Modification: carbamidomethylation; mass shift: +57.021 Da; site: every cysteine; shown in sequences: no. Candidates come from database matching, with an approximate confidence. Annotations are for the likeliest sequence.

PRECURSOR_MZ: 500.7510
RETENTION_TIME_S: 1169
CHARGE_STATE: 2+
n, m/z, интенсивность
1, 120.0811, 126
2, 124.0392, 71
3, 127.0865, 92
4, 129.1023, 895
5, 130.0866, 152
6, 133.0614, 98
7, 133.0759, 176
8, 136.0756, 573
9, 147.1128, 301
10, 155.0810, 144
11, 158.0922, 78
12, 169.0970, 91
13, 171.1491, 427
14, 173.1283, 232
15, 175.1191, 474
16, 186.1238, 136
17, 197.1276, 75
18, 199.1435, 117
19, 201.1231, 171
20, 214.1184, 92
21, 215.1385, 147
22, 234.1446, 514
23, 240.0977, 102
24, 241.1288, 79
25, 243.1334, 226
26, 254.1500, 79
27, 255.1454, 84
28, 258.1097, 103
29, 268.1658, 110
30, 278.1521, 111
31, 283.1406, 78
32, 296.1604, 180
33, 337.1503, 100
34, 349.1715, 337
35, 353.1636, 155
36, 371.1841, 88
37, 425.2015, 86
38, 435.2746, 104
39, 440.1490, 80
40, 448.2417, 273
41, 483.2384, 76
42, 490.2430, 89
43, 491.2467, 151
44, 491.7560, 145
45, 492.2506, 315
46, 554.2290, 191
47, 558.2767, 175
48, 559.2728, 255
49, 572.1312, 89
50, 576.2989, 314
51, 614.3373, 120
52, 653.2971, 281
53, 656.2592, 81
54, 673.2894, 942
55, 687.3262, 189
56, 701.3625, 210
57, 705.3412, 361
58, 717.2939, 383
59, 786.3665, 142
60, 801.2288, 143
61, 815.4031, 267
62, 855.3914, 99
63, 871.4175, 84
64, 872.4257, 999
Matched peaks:
  129.1023 y1-H2O
  130.0866 y1-NH3
  147.1128 y1
  155.0810 a2
  234.1446 y2
  268.1658 a3
  278.1521 b3-H2O
  296.1604 b3
  349.1715 y3
  425.2015 b4
  448.2417 y4
  559.2728 y5-NH3
  576.2989 y5
  687.3262 y6-H2O
  705.3412 y6
Matches:
#1 [Gln->pyro-Glu]-QALEQVDSK - 0.99
Chemical formula: C42H69N11O17
Calculated monoisotopic mass: 999.4873 Da
Explained intensity: 31%
Cleavages seen: 6 of 8
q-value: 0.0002
Order not fixed by the main ion series: Q1-L3

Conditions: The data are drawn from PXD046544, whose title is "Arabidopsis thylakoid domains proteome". The biological source of the sample is Arabidopsis thaliana. Digestion of the proteins employed trypsin. MS2 spectra: HCD, acquired on Q Exactive.